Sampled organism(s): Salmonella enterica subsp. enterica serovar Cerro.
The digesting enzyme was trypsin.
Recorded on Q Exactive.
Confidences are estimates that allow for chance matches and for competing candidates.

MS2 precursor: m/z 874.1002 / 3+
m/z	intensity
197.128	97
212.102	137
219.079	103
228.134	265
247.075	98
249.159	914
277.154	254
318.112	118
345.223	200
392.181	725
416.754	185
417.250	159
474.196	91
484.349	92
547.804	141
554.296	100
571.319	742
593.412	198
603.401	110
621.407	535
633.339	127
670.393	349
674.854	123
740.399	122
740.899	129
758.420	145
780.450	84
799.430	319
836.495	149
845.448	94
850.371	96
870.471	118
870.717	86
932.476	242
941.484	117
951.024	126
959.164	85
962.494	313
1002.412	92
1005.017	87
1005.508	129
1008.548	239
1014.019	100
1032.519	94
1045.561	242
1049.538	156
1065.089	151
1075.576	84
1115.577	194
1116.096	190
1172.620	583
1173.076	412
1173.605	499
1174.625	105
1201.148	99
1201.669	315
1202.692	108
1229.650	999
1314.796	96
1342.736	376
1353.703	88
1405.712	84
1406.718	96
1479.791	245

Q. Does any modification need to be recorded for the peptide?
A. No modifications to list.

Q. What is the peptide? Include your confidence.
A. YLDMAQQYQHLGPLYEVPEGLR
How sure: 99%

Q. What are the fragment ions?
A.
197.13,internal VP
219.08,internal DM-28
247.08,internal DM
249.16,a2
277.15,b2
318.11,internal DMA
345.22,y3
392.18,b3
554.30,y5-17
571.32,y5
670.39,y6
740.40,y13^2
740.90,y13^2 iso1
799.43,y7
850.37,b7
941.48,y16-17^2
962.49,y8
1005.02,y17-18^2
1005.51,y17-17^2
1014.02,y17^2
1049.54,y18^2
1075.58,y9
1172.62,y10
1229.65,y11
1342.74,y12
1479.79,y13

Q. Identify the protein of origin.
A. Fatty acid oxidation complex subunit alpha (fadB, Q9L6L5, Salmonella typhimurium), residues 683 to 704 (other genes whose proteins hold it: 2).

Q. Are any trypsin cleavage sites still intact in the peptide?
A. None.

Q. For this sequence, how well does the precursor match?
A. With a calculated m/z of 874.1003, the error comes to -0.1 ppm.

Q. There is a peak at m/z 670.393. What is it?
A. The signal at m/z 670.393 is annotated y6: the last 6 residues (VPEGLR), charge 1+.